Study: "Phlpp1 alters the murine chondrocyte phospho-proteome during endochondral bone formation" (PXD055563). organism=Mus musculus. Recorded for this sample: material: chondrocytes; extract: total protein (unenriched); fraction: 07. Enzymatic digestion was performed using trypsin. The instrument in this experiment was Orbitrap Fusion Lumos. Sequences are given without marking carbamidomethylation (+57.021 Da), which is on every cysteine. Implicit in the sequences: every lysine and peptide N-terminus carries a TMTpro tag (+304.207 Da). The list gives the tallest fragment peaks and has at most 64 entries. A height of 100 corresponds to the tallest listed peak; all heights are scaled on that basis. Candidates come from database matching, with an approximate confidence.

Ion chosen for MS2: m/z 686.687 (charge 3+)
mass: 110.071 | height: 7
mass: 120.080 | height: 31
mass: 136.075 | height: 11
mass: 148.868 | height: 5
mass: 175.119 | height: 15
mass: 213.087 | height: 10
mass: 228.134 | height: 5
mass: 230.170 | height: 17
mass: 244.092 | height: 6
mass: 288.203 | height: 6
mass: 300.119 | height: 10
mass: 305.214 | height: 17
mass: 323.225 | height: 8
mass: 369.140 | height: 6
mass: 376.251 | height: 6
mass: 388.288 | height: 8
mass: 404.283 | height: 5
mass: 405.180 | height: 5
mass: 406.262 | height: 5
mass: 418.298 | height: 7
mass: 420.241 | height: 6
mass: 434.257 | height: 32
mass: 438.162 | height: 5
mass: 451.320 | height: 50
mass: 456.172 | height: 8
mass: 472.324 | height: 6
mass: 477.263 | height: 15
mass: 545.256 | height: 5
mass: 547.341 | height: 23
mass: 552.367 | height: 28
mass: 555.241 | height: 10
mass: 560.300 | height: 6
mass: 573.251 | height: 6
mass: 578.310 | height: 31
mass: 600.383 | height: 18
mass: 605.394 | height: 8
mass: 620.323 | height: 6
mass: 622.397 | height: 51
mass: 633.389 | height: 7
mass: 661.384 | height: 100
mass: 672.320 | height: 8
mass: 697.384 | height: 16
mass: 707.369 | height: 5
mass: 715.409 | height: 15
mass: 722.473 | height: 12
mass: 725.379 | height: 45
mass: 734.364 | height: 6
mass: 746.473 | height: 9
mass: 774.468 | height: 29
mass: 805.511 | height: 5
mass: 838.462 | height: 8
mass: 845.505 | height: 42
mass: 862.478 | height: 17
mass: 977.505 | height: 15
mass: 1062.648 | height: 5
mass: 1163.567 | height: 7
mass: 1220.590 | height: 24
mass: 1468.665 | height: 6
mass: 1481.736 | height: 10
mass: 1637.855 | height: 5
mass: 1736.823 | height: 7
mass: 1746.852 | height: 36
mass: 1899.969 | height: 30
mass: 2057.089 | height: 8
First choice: GDTFLGGEDFDQALLR
P(correct): 0.99
PTMs: only the fixed ones
Matched intensity: 31%
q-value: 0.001
Protein: Stress-70 protein, mitochondrial (Hspa9, P38647)
Residues: 269-284
Organism: Mus musculus
Observed mass: 2057.039 Da
Termini: one end was not made by the enzyme
Stretches of unproven order: G1-D2, G7-E8, A13-L14
Marked peaks:
175.119: y1
288.203: y2
472.324: y4
600.383: y5
715.409: y6
862.478: y7
977.505: y8
1163.567: y10
1220.590: y11
477.263: b2
578.310: b3
725.379: b4
838.462: b5
560.300: b3-H2O
707.369: b4-H2O
697.384: a4
228.134: int(LGG)
244.092: int(GGE)
120.080: imm. F
305.214: tag ion